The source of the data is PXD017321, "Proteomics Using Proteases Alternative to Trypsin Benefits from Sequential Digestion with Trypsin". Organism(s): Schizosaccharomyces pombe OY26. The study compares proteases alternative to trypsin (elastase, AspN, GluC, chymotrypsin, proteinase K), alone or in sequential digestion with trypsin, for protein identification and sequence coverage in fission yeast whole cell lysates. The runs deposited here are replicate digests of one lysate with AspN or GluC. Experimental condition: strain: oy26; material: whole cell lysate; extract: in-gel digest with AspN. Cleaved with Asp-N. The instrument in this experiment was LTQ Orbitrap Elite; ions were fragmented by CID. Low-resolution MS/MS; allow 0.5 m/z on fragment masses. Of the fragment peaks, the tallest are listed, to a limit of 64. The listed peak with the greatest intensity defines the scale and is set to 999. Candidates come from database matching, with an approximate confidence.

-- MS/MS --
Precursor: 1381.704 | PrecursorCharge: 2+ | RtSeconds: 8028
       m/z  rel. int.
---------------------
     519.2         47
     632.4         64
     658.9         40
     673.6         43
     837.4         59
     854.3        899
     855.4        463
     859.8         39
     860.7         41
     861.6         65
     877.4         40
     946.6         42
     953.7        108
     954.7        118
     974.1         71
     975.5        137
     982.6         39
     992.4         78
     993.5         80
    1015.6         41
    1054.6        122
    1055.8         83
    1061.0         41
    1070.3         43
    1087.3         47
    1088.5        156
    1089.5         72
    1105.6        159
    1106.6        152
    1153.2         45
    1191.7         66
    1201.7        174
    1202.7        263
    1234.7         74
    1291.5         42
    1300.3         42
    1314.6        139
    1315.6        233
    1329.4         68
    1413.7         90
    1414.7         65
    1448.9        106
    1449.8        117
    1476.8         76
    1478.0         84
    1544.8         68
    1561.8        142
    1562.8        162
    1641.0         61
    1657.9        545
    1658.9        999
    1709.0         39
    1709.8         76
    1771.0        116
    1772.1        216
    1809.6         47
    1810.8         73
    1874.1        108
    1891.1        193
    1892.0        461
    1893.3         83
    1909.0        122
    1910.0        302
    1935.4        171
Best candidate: DLNLDEEYLPFVLFTVPSKVFNY
Certainty: probable, 90%
Could also be: -
Cleavages seen: 9 of 22
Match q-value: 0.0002
Source protein: V-type proton ATPase subunit C (vma5, Q9HDW6)
Position in protein: 372-394
Ion assignments:
854.3  y7
1657.9  y14
855.4  y7 M+1
1892.0  b16-NH3
1202.7  b10
1891.1  b16-H2O
1201.7  y10
1562.8  b13 M+1
1105.6  b9
1088.5  b9-NH3
1561.8  b13
1314.6  y11
975.5  b8-NH3
1909.0  b16
1054.6  y9
1449.8  b12 M+1
1771.0  y15
953.7  y8
1448.9  b12
1413.7  y12
992.4  b8
1089.5  b9-NH3 M+1
1544.8  b13-NH3
1414.7  y12 M+1
1641.0  y14-NH3
837.4  y7-NH3
1709.0  b14